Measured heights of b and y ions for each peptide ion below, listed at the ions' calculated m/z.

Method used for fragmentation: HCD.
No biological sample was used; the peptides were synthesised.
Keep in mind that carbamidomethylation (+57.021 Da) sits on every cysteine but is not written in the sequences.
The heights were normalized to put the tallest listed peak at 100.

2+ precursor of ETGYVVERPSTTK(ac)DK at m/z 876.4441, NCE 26
147.113 47 y(1)
262.140 42 y(2)
288.119 10 b(3)
432.245 40 y(3)
451.182 30 b(4)
533.293 11 y(4)
550.251 25 b(5)
601.822 14 y(10)(2+)
649.319 11 b(6)
651.357 39 y(11)(2+)
732.888 33 y(12)(2+)
761.399 72 y(13)(2+)
811.923 94 y(14)(2+)
818.425 70 y(7)
934.463 63 b(8)
974.527 38 y(8)
1103.569 57 y(9)
1202.638 100 y(10)
1219.595 13 b(11)
1301.706 72 y(11)
1320.643 12 b(12)
1490.749 38 b(13)
1521.791 13 y(13)
1605.776 65 b(14)

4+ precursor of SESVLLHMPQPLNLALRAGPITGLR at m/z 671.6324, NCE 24
217.082 42 b(2)
304.114 9 b(3)
403.182 4 b(4)
516.266 2 b(5)
521.323 28 y(15)(3+)
527.330 2 y(10)(2+)
561.784 12 b(10)(2+)
562.849 9 y(11)(2+)
596.360 9 y(17)(3+)
610.311 5 b(11)(2+)
619.391 7 y(12)(2+)
640.040 4 y(18)(3+)
666.853 7 b(12)(2+)
676.412 40 y(13)(2+)
685.726 11 y(19)(3+)
723.421 16 y(20)(3+)
732.954 6 y(14)(2+)
761.116 30 y(21)(3+)
766.409 4 b(7)
780.416 2 b(14)(2+)
781.480 73 y(15)(2+)
794.138 15 y(22)(3+)
823.149 100 y(23)(3+)
845.510 2 y(16)(2+)
894.036 19 y(17)(2+)
897.450 5 b(8)
959.556 4 y(18)(2+)
1028.086 1 y(19)(2+)
1122.561 9 b(10)

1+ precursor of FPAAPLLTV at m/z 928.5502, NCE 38
219.134 31 y(2)
245.128 99 b(2)
316.166 100 b(3)
332.218 9 y(3)
387.203 55 b(4)
484.255 11 b(5)
542.355 17 y(5)
597.340 11 b(6)
613.392 2 y(6)

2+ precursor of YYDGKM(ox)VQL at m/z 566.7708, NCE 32
132.102 19 y(1)
260.160 16 y(2)
327.134 34 b(2)
437.194 5 b(7)(2+)
442.161 15 b(3)
499.182 4 b(4)
506.264 9 y(4)
634.359 4 y(5)
691.381 33 y(6)
774.313 22 b(6)
806.408 100 y(7)
873.381 30 b(7)
969.471 30 y(8)
1001.440 7 b(8)

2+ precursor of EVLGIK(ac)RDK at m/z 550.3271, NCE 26
147.113 17 y(1)
229.118 48 b(2)
262.140 4 y(2)
342.202 4 b(3)
379.730 24 y(6)(2+)
399.224 4 b(4)
418.241 5 y(3)
436.272 100 y(7)(2+)
485.806 24 y(8)(2+)
588.346 28 y(4)
701.430 9 y(5)
758.452 81 y(6)
871.536 61 y(7)
953.541 13 b(8)

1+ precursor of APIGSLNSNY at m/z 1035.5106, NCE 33
169.097 79 b(2)
182.081 4 y(1)
282.181 41 b(3)
296.124 27 y(2)
339.203 71 b(4)
383.156 23 y(3)
426.235 100 b(5)
497.199 23 y(4)
539.319 95 b(6)
610.283 19 y(5)
653.362 95 b(7)
697.315 7 y(6)
740.394 52 b(8)
754.337 21 y(7)
854.437 33 b(9)
867.421 11 y(8)
964.473 47 y(9)

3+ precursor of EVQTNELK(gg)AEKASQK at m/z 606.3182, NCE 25
147.113 2 y(1)
229.118 11 b(2)
281.171 1 y(5)(2+)
357.177 5 b(3)
362.203 2 y(3)
381.211 5 y(7)(2+)
433.241 3 y(4)
458.225 1 b(4)
502.280 7 y(8)(2+)
558.822 10 y(9)(2+)
561.336 2 y(5)
623.344 14 y(10)(2+)
680.365 39 y(11)(2+)
690.378 2 y(6)
730.889 100 y(12)(2+)
761.415 4 y(7)
794.918 78 y(13)(2+)
844.452 2 y(14)(2+)
1003.553 1 y(8)

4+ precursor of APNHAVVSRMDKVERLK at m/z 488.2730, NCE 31
147.113 59 y(1)
169.097 19 b(2)
260.197 7 y(2)
322.708 19 y(5)(2+)
386.756 11 y(6)(2+)
392.229 7 y(9)(3+)
416.298 4 y(3)
420.199 11 b(4)
454.262 7 y(11)(3+)
466.757 26 b(9)(2+)
469.250 19 b(13)(3+)
487.285 7 y(12)(3+)
491.236 7 b(5)
510.964 30 y(13)(3+)
545.341 30 y(4)
556.651 100 y(14)(3+)
589.790 7 b(11)(2+)
590.305 11 b(6)
594.665 74 y(15)(3+)
601.993 11 b(16)(3+)
627.016 67 y(16)(3+)
631.356 26 y(10)(2+)
644.409 11 y(5)
653.838 15 b(12)(2+)
680.890 33 y(11)(2+)
730.424 26 y(12)(2+)
765.943 48 y(13)(2+)
834.472 11 y(14)(2+)